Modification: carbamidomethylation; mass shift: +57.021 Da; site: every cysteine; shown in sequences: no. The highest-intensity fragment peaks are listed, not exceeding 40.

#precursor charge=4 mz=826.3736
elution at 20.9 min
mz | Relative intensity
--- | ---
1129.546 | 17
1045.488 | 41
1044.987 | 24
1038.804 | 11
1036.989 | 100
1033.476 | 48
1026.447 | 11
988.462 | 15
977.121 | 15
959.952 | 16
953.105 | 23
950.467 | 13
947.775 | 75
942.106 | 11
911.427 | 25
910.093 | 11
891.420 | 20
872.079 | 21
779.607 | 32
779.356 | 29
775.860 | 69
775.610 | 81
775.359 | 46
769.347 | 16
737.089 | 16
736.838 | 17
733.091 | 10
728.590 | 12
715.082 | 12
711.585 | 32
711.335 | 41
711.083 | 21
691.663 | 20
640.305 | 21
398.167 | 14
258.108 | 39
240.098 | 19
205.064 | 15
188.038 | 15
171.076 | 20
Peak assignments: 950.467 y10, 911.427 y19++, 959.952 y20++ +P, 640.305 y20+++, 988.462 y21++ +G, 1036.989 y22++ +P, 691.663 y22+++, 1129.546 y24++ +GK, 953.105 y31+++, 1033.476 y34+++ +PGS, 775.359 y34++++, 205.064 b2 +GM(ox), 240.098 internal-GSP(ox)-H2O, 258.108 internal-GSP(ox), 398.167 internal-P(ox)GGP(ox)G, 775.610 y34++++ isotope, 775.860 y34++++ 2nd isotope
Shortlist:
- GM(ox)PGSP(ox)GGP(ox)GSDGKPGPP(ox)GSQGESGRP(ox)GPP(ox)GPSGPR (confidence 10%)
- GM(ox)P(ox)GSP(ox)GGPGSDGKPGPP(ox)GSQGESGRP(ox)GPP(ox)GPSGPR (confidence 10%)
- GM(ox)P(ox)GSPGGP(ox)GSDGKPGPP(ox)GSQGESGRP(ox)GPP(ox)GPSGPR (confidence 10%)
- anything else (confidence 70%)
Precursor neutral mass: 3301.465 Da

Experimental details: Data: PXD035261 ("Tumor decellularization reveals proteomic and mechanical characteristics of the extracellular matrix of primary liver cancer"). The sample under study is from Homo sapiens. For digestion, trypsin was used. For these measurements the instrument was Orbitrap Fusion Lumos and fragmentation was done by HCD.